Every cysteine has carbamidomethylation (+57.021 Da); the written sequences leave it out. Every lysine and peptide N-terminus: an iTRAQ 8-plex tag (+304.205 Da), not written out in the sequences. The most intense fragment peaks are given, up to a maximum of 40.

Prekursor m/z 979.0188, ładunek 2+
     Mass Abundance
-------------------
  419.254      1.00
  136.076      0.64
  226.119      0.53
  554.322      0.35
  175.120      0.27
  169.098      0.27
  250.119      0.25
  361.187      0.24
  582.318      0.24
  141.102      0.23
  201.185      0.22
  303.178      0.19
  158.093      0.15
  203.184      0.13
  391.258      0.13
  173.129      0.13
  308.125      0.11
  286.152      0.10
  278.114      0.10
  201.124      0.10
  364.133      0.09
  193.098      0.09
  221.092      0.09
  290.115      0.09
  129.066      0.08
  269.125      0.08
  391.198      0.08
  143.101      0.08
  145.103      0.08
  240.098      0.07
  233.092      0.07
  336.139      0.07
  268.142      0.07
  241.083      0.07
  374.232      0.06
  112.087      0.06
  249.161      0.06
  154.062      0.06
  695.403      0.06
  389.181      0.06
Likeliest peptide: NYLLPAGYSLEEQR
Confidence in the match: probable, 90%
Matched intensity: 72%
Backbone bonds with an ion: 5 of 13
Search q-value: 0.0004
Precursor neutral mass: 1956.023 Da
Order not fixed by the main ion series: L4-E12
Ion assignments: 112.087 -> imm(R-NH3) | 129.066 -> int. AG | 136.076 -> imm(Y) | 141.102 -> int. PA-CO | 158.093 -> y1-NH3 | 169.098 -> int. PA | 173.129 -> int. SL-CO | 175.120 -> y1 | 193.098 -> int. GY-CO | 201.124 -> int. SL | 221.092 -> int. GY | 226.119 -> int. PAG | 286.152 -> y2-NH3 | 290.115 -> int. GYS-H2O | 303.178 -> y2 | 308.125 -> int. GYS | 389.181 -> int. PAGY | 391.258 -> a1 | 419.254 -> b1 | 554.322 -> a2 | 582.318 -> b2 | 695.403 -> b3

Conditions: Sample organism: Rattus rattus. The sample: material: INS-1E insulinoma cells; strain: INS-1E. Proteolysis was carried out with trypsin. Acquired on LTQ Orbitrap Velos with HCD.